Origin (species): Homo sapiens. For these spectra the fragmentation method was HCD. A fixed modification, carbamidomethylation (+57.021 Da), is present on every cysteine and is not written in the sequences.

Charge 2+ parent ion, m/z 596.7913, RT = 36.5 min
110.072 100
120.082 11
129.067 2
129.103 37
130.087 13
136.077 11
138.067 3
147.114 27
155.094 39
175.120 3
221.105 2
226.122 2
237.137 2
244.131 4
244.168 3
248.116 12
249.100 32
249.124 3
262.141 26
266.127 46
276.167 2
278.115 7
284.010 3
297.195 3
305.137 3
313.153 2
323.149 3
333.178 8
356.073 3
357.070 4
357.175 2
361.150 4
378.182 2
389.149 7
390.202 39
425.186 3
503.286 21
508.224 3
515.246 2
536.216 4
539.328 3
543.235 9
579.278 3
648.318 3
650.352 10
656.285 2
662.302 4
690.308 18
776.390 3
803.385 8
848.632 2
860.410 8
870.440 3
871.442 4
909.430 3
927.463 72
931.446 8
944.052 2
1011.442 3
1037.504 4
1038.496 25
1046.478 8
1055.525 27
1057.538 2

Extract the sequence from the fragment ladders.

A precursor at m/z 596.7913 with charge 2+ means a neutral mass of 1191.568 Da.

y series, C-terminal residue first, counted from water plus a proton (19.018):
y1 147.114: +128.096 = K
y2 262.141: +115.027 = tentatively D
y3 333.178: +71.037 = A
y4 390.202: +57.024 = G
y5 503.286: +113.084 = L/I
y6 650.352: +147.066 = F
y8 870.440: +220.088 = a gap that may be G + Y (this step gives no order)
y9 927.463: +57.023 = G
y10 1055.525: +128.062 = Q
From the last y ion to the intact peptide (MH+): 137.05 = H

In the b series, reading runs from the N-terminus and begins at a proton (1.007):
b2 266.127: +265.120 = a gap that may be H + Q (this step gives no order)
b3 323.149: +57.022 = G
b5 543.235: +220.086 = a gap that may be G + Y (this step gives no order)
b6 690.308: +147.073 = F
b7 803.385: +113.077 = L/I
b8 860.410: +57.025 = G
b9 931.446: +71.036 = A
b10 1046.478: +115.032 = tentatively D
(MH+ - H2O) less the final b ion: 128.09 = K

Reading, N- to C-terminus: HQG[220.086 Da]FLGA[115.032 Da]K (unresolved stretches are given as masses). L stands for leucine or isoleucine, which have the same mass.

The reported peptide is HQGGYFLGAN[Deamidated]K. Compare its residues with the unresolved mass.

220.086 = GY (calculated 220.085)
115.032 = N[Deamidated] (calculated 115.027)
Calculated mass 1191.567 Da; observed 1191.568 Da.

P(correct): 99%
Interpreted peaks: 110.072 = Imm-H, 120.082 = Imm-F, 129.067 = internal GA, 129.103 = y1-H2O, 130.087 = y1-NH3, 136.077 = Imm-Y, 147.114 = y1, 244.131 = y2-H2O, 248.116 = b2-H2O, 249.100 = b2-NH3, 262.141 = y2, 266.127 = b2, 278.115 = internal GGY, 305.137 = b3-H2O, 323.149 = b3, 333.178 = y3, 390.202 = y4, 425.186 = internal GGYF, 503.286 = y5, 543.235 = b5, 650.352 = y6, 690.308 = b6, 803.385 = b7, 860.410 = b8, 870.440 = y8, 871.442 = y8 isotope, 927.463 = y9, 931.446 = b9, 1038.496 = y10-NH3, 1046.478 = b10, 1055.525 = y10